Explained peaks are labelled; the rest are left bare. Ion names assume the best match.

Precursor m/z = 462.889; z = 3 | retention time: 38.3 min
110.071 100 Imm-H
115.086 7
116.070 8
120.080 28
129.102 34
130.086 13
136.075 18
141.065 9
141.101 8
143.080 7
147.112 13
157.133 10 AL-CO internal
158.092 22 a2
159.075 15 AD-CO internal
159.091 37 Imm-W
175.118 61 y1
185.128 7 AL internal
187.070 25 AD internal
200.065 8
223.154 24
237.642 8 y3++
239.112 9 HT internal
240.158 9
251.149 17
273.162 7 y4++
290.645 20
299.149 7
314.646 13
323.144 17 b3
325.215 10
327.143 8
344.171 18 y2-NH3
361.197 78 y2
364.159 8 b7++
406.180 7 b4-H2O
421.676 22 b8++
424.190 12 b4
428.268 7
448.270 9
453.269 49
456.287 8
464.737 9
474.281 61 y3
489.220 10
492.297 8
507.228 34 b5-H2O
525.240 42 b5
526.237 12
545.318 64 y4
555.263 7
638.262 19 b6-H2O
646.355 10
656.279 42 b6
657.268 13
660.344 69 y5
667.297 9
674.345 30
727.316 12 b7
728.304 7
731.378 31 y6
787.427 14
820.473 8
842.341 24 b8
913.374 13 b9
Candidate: [+57.0215]-GAHTTMADALWR (0.60) or GAH[+57.0215]TTMADALWR (0.10) or another sequence or form (0.30)
The fragments leave the site open.

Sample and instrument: The sample derives from Homo sapiens. The sample: strain: Expi293F; material: purified recombinant PBAF complex bound to acetylated nucleosome; treatment: DSS cross-linking with ADP-BeF3. Enzymatic digestion was performed using trypsin. Setup: Q Exactive, HCD.